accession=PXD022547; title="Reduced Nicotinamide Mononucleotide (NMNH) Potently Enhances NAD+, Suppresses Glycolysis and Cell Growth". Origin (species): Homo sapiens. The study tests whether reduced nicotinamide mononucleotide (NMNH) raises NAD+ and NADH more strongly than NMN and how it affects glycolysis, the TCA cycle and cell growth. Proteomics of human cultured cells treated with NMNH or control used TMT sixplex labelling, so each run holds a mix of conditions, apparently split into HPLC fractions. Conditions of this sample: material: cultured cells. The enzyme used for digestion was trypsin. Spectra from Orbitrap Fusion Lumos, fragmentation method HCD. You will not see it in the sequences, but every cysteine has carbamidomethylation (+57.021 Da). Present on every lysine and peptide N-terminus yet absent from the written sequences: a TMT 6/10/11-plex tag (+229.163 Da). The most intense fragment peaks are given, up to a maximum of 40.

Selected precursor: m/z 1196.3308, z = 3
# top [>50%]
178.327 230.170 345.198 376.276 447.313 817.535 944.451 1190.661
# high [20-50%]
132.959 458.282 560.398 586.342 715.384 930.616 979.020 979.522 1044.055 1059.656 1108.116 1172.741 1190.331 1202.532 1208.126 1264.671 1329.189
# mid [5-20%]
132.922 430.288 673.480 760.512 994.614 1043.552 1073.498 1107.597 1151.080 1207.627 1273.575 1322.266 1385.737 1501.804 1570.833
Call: DIQENDEEAVQVKEQSILELGSLLAK with an M+1 precursor - 0.60; else DIQENDEEAVQVKEQ(deam)SILELGSLLAK - 0.20
Either deamidation, or the instrument picked a heavier isotope.
Species: Homo sapiens; Observed mass: 3585.971 Da (M+1 peak)
Peak labels for the leading candidate: {"230.170": "whole tag", "345.198": "b1", "376.276": "y1", "430.288": "a2", "447.313": "y2", "458.282": "b2", "560.398": "y3", "586.342": "b3", "673.480": "y4", "715.384": "b4", "760.512": "y5", "817.535": "y6", "930.616": "y7", "944.451": "b6", "979.020": "b13^2", "979.522": "b13^2 iso1", "1043.552": "b14^2", "1044.055": "b14^2 iso1", "1059.656": "y8", "1073.498": "b7", "1151.080": "b16^2", "1172.741": "y9", "1190.331": "p-NH3^3", "1190.661": "p-NH3^3 iso1", "1202.532": "b8", "1207.627": "b17^2", "1208.126": "b17^2 iso1", "1273.575": "b9"}